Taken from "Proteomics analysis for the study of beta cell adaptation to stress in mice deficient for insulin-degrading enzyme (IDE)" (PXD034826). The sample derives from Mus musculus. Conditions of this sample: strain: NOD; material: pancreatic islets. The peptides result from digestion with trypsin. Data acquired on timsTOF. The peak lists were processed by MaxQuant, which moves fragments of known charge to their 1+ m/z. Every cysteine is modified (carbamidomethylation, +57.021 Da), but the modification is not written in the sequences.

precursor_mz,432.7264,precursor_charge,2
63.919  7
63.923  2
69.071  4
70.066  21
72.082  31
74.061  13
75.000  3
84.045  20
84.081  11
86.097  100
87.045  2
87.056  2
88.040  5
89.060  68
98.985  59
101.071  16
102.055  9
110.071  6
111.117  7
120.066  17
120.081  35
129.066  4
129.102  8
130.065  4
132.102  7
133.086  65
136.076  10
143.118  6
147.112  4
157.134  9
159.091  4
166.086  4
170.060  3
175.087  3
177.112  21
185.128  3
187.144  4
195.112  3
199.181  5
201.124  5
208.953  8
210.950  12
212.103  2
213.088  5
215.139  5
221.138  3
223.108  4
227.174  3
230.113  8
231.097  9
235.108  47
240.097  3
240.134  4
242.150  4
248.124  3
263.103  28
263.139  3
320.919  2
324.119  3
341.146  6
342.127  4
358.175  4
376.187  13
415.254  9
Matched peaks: none
Top candidate: no reliable match
Neutral mass: 863.438 Da